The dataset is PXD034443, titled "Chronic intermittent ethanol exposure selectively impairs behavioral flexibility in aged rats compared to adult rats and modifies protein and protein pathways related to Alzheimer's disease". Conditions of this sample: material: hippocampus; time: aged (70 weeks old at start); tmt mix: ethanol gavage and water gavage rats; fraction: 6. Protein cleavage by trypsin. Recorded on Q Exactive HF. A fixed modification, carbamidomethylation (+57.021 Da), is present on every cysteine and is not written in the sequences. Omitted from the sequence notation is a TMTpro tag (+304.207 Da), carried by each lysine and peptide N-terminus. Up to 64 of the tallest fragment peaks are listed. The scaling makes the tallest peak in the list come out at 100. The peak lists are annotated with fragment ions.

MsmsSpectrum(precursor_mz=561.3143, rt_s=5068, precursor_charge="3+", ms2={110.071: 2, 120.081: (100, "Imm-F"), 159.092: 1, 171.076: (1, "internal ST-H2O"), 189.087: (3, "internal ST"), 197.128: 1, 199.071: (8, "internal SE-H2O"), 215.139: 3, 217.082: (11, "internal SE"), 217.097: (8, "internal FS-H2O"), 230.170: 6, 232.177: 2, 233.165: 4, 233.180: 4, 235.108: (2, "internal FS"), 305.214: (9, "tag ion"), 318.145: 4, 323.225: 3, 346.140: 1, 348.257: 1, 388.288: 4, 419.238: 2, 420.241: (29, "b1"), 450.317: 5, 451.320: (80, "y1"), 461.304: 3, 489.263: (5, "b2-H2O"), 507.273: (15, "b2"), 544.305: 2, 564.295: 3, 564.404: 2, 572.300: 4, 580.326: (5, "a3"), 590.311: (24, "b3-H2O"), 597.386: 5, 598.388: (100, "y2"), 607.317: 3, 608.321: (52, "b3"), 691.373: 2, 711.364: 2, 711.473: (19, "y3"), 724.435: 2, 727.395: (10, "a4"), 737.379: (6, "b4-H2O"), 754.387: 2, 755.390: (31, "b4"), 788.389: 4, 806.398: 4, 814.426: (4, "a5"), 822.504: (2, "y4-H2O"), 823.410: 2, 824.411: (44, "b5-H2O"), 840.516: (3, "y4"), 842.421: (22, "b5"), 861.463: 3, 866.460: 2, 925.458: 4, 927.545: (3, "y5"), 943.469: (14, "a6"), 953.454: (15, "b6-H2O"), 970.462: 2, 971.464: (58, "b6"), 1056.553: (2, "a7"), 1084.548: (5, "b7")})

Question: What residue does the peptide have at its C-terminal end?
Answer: Lysine (K).

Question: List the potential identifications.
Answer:
- N[Deamidated]STFSELFK (prob. 0.99)

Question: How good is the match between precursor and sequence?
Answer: Using the theoretical m/z of 561.3146, one obtains an error of -0.5 ppm.

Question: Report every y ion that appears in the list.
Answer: y1, y2, y3, y4 and y5.

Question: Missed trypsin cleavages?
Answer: Count: 0.

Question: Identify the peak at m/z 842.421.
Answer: The identity of the m/z 842.421 peak is b5: the first 5 residues (NSTFS), charge 1+.